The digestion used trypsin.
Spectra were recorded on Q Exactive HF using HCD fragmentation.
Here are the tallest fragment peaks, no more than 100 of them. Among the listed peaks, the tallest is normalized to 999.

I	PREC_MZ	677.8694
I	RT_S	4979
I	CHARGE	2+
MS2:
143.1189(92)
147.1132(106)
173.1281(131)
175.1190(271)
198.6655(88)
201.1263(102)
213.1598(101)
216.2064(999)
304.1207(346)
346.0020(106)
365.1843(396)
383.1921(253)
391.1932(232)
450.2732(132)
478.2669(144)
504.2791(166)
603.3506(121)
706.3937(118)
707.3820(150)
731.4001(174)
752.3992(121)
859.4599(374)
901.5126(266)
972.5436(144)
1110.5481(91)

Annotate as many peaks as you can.
| m/z | ion |
|---|---|
| 175.12 | y1 |
| 391.19 | y3 |
| 504.28 | y4 |
| 603.35 | y5 |
| 731.40 | y6 |
| 859.46 | y7 |
| 972.54 | y8 |
| 383.19 | b4 |
| 752.40 | b7 |
| 365.18 | b4-H2O |
| 478.27 | b5-H2O |
| 213.16 | int(VI) |

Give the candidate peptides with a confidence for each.
(pyro)-QLGTIQQVISER
Estimated probability: 99%